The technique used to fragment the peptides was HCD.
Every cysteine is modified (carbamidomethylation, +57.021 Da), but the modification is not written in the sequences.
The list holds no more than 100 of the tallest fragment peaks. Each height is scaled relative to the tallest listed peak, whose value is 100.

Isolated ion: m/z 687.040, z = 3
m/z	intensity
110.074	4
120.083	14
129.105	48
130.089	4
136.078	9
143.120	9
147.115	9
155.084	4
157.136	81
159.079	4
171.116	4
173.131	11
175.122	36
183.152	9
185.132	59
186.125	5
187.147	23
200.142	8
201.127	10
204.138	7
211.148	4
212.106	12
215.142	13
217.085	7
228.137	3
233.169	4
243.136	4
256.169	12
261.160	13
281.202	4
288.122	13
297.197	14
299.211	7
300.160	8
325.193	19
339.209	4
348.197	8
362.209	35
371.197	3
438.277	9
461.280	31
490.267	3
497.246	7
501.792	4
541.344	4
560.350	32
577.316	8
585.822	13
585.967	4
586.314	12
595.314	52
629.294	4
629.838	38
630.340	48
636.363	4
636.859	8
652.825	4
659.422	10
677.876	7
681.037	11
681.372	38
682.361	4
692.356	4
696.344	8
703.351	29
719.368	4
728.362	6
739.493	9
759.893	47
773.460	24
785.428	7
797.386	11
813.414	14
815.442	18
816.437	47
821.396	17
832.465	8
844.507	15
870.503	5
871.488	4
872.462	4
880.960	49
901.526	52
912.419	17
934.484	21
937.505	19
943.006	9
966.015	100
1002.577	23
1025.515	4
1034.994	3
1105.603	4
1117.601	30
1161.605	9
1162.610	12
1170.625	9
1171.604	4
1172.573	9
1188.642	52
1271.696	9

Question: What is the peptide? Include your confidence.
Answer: {"KGIEILTDMSRPVELSDR": "firm, 99%"}

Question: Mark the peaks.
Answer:
  966.015 y17²⁺
  595.314 y10²⁺
  880.960 y15²⁺
  759.893 y13²⁺
  816.437 y14²⁺
  681.372 precursor-NH3³⁺
  175.122 y1
  703.351 y12²⁺
  934.484 b17-NH3²⁺
  937.505 y16²⁺
  815.442 y7
  586.314 y10-H2O²⁺
  681.037 precursor-H2O³⁺
  1172.573 y10-NH3
  943.006 b17²⁺
  300.160 internal-GIE
  785.428 b14²⁺
  299.211 b3
  186.125 b2
  870.503 b8
  652.825 y11²⁺
  1171.604 y10-H2O
  541.344 b5
  281.202 b3-H2O
  490.267 y4

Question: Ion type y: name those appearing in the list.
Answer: y1, y4, y7, y10, y11, y12, y13, y14, y15, y16 and y17.

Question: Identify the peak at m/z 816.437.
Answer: m/z 816.437 represents y14²⁺, namely the last 14 residues (ILTDMSRPVELSDR), charge 2+.